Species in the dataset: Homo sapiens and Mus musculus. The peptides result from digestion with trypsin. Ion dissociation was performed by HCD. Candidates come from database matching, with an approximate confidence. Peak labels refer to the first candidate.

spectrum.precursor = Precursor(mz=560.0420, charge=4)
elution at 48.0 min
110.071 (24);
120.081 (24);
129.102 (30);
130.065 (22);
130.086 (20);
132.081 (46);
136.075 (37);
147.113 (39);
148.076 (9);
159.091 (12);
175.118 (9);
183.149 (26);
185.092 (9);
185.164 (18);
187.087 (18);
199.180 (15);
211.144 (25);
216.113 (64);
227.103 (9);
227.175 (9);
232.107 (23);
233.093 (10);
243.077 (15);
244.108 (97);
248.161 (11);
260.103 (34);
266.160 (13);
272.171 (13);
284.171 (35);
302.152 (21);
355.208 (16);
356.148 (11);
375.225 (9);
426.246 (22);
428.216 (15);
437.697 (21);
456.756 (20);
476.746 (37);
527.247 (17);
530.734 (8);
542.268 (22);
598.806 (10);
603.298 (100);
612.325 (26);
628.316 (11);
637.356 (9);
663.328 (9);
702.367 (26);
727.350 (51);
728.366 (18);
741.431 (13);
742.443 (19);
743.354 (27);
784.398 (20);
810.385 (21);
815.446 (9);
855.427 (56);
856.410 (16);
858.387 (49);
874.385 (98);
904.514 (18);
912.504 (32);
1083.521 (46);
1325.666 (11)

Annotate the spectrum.
ion	m/z
y1	147.113
y2	248.161
y5	603.298
y5^2	302.152
y6	702.367
y7	815.446
y8	912.504
y8^2	456.756
b7	784.398
b8	855.427
b8^2	428.216
b9^2	476.746
b10	1083.521
b10^2	542.268
b11^2	598.806
b12	1325.666
b12^2	663.328
y1-H2O	129.102
y1-NH3	130.086
internal-PEE	356.148

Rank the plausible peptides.
LAARQEDAPMIEPLVPEETK
Conf.: firm, 99%
Apparently also in the isolation window: GWM[Oxidation]DWAAHK/2 at m/z 559.25, with b2 244.108, y2 284.171, y3 355.208, y4 426.246, y5 612.325, y6 727.350, y7 874.385